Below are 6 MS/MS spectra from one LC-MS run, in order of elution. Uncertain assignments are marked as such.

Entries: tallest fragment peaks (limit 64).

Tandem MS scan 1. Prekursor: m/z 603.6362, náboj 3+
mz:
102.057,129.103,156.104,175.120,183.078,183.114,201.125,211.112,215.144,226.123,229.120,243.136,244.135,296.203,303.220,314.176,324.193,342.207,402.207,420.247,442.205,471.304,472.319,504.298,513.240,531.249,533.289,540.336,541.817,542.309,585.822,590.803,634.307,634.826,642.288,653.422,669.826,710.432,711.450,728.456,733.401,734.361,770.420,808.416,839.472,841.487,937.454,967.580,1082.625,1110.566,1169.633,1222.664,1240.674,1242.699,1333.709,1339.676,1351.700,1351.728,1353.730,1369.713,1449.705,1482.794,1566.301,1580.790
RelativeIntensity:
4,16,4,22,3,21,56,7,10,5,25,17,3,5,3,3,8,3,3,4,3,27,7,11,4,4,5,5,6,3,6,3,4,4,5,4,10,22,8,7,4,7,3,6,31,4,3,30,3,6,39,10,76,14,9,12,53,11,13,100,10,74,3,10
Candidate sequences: {"EVIEASDKEGLS(ph)PAKR": 0.99}
Modifications: phosphorylation on S12
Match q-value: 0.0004
Assignments: 175.120 y1, 303.220 y2, 471.304 y4, 808.416 y7, 937.454 y8, 533.289 y9++, 590.803 y10++, 634.307 y11++, 669.826 y12++, 1580.790 y14, 229.120 b2, 342.207 b3, 540.336 y5-H3PO4, 653.422 y6-H3PO4, 734.361 y6-NH3, 710.432 y7-H3PO4, 839.472 y8-H3PO4, 420.247 y8-H3PO4++, 967.580 y9-H3PO4, 1169.633 y11-H3PO4, 1240.674 y12-H3PO4, 1369.713 y13-H3PO4, 1449.705 y13-H2O, 1482.794 y14-H3PO4, 211.112 b2-H2O, 324.193 b3-H2O, 102.057 a1, 201.125 a2, 243.136 internal IE, 314.176 internal IEA

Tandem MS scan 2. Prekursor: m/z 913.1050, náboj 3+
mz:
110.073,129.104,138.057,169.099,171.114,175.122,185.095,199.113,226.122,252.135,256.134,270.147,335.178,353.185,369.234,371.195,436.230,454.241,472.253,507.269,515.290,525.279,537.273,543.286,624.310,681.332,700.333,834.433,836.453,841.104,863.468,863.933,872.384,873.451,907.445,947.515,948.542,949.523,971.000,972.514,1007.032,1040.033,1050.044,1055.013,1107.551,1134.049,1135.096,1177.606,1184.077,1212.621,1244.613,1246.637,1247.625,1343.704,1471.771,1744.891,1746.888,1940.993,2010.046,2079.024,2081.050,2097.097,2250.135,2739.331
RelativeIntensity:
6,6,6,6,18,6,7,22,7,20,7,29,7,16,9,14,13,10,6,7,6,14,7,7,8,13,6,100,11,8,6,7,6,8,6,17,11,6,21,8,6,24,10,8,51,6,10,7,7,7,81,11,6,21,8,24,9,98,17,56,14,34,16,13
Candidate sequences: {"TPATTASS(ph)PVTTAQVHC(cam)LPLSSSSTR": 0.80, "TPATTAS(ph)SPVTTAQVHC(cam)LPLSSSSTR": 0.10}
Too few site-determining ions to place the modification firmly.
Taxon: Mus musculus
Assignments (first sequence): 175.122 y1, 537.273 y5, 624.310 y6, 834.433 y8, 947.515 y9, 1107.551 y10, 1244.613 y11, 1343.704 y12, 1471.771 y13, 1744.891 y16, 1940.993 y18, 971.000 y18++, 1184.077 y22++, 199.113 b2, 270.147 b3, 371.195 b4, 543.286 b6, 863.933 y16-H2O++, 2010.046 y19-H3PO4, 1135.096 y22-H3PO4++, 252.135 b3-H2O, 353.185 b4-H2O, 454.241 b5-H2O, 525.279 b6-H2O, 171.114 a2, 907.445 prec-NH3+++, 169.099 internal PA, 110.073 Imm-H

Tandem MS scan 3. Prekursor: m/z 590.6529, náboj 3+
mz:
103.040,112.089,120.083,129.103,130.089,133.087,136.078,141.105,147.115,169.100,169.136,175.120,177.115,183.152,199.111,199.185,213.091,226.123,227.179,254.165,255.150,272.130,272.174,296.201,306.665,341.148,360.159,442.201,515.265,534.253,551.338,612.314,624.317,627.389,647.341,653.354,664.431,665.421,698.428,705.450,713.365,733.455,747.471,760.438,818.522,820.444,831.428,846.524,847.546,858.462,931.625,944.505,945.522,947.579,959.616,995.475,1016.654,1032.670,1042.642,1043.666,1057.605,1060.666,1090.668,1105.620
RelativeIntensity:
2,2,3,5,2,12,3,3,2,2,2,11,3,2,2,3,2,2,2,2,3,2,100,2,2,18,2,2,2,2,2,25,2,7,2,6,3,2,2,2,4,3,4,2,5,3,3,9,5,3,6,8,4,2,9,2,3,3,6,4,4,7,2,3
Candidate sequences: {"LLS(ph)PRPSLLTPAGDPR": 0.95}
Modifications: phosphorylation on S3
Taxon: Mus musculus
Assignments: 175.120 y1, 272.174 y2, 515.265 y5, 612.314 y6, 306.665 y6++, 713.365 y7, 227.179 b2, 647.341 b5, 831.428 b7, 944.505 b8, 1057.605 b9, 254.165 y2-H2O, 255.150 y2-NH3, 1105.620 y11-H2O, 296.201 b3-H3PO4, 733.455 b7-H3PO4, 846.524 b8-H3PO4, 959.616 b9-H3PO4, 1060.666 b10-H3PO4, 199.185 a2, 141.105 internal PA-CO, 169.100 internal PA, 199.111 internal TP, 213.091 internal DP, 226.123 internal PAG, 341.148 internal PAGD, 534.253 internal LS(ph)PR, 551.338 internal PRPSL, 112.089 Imm-R-NH3

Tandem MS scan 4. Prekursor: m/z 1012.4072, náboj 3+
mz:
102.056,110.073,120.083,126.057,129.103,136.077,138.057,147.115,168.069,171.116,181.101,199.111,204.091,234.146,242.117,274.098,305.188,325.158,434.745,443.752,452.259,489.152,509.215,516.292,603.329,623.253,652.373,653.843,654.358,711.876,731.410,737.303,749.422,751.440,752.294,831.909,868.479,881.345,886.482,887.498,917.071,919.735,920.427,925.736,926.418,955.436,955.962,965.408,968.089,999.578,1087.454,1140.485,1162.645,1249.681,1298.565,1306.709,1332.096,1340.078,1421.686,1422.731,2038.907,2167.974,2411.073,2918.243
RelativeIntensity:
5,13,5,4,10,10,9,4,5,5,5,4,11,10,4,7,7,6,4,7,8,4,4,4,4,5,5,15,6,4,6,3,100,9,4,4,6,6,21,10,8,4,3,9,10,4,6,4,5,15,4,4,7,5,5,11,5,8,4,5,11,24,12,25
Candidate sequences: {"SGPTS(ph)DNEEEDDEEDGSYLHPSLFASK": 0.55, "SGPT(ph)SDNEEEDDEEDGSYLHPSLFASK": 0.40}
Too few site-determining ions to place the modification firmly.
Taxon: Mus musculus
Assignments (first sequence): 147.115 y1, 234.146 y2, 305.188 y3, 452.259 y4, 652.373 y6, 749.422 y7, 886.482 y8, 443.752 y8++, 999.578 y9, 1162.645 y10, 1249.681 y11, 1306.709 y12, 653.843 y12++, 1421.686 y13, 955.436 y17++, 2038.907 y18, 2167.974 y19, 2411.073 y21, 242.117 b3, 129.103 y1-H2O, 731.410 y7-H2O, 868.479 y8-H2O, 434.745 y8-H2O++, 831.909 y15-NH3++, 1140.485 y20-NH3++, 325.158 b4-H2O, 171.116 internal PT-CO, 181.101 internal PT-H2O, 199.111 internal PT, 489.152 internal EEDD, 102.056 Imm-E, 110.073 Imm-H, 120.083 Imm-F, 136.077 Imm-Y

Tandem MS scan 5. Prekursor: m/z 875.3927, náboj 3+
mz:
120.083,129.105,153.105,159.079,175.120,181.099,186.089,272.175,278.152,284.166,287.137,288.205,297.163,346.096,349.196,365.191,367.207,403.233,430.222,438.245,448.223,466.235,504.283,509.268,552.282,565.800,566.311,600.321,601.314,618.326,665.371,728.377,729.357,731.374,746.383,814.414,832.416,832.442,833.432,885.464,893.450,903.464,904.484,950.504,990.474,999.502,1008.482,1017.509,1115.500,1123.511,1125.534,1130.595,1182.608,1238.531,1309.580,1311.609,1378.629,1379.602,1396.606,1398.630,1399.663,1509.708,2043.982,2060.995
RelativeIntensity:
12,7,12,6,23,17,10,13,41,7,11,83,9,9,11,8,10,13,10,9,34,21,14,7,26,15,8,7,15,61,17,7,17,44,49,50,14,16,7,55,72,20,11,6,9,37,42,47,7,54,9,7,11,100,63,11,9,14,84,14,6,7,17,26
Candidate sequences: {"T(ph)PPSTPPATANLSADDDFQNTDLR": 0.85, "TPPST(ph)PPATANLSADDDFQNTDLR": 0.10}
Too few site-determining ions to place the modification firmly.
Modifications: phosphorylation on T1
Taxon: Mus musculus
Assignments (first sequence): 175.120 y1, 288.205 y2, 403.233 y3, 504.283 y4, 618.326 y5, 746.383 y6, 893.450 y7, 1008.482 y8, 1123.511 y9, 1238.531 y10, 1309.580 y11, 1396.606 y12, 1509.708 y13, 600.321 y5-H2O, 728.377 y6-H2O, 729.357 y6-NH3, 990.474 y8-H2O, 181.099 b2-H3PO4, 278.152 b3-H3PO4, 466.235 b5-H3PO4, 731.374 b8-H3PO4, 903.464 b10-H3PO4, 1017.509 b11-H3PO4, 1130.595 b12-H3PO4, 159.079 internal SA, 186.089 internal AN, 287.137 internal TAN, 552.282 internal PPATAN, 120.083 Imm-F

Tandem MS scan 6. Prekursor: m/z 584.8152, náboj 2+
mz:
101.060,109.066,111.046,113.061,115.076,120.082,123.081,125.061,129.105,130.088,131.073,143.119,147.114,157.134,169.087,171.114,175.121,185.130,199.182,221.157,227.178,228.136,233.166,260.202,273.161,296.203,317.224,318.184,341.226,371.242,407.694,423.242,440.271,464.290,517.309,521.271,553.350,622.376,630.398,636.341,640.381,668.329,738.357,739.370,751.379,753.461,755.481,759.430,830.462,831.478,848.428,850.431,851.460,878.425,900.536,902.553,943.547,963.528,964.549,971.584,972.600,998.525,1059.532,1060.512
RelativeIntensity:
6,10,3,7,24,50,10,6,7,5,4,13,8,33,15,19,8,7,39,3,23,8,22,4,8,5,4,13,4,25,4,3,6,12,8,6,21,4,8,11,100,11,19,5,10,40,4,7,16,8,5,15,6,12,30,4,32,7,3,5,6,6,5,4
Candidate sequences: {"VAFISLS(ph)PVR": 0.99}
Modifications: phosphorylation on S7
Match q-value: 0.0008
Taxon: Mus musculus
Assignments: 175.121 y1, 371.242 y3, 738.357 y6, 851.460 y7, 998.525 y8, 171.114 b2, 318.184 b3, 440.271 y4-H3PO4, 553.350 y5-H3PO4, 640.381 y6-H3PO4, 753.461 y7-H3PO4, 900.536 y8-H3PO4, 971.584 y9-H3PO4, 143.119 a2, 120.082 Imm-F

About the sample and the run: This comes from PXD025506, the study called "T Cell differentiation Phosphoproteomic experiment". Sampled organism(s): Mus musculus. The study asks how T cell receptor, TGF-beta receptor and IL-6 receptor signals combine to shape early kinase signalling during regulatory T cell versus Th17 induction. D10.G4.1 mouse CD4+ T cells were left unactivated or stimulated for 10 min with combinations of CD3/CD28 beads, TGF-beta1 and IL-6 (four biological replicates), and phosphopeptides were quantified label-free. Conditions of this sample: strain: D10.G4.1 T cell line; material: CD4+ T cells; time: 10 min; medium: RPMI 1640 with 10% fetal bovine serum and IL-2; extract: Fe-NTA phosphopeptide enrichment of tryptic digest. Protein cleavage by trypsin. The spectra were recorded on Q Exactive HF.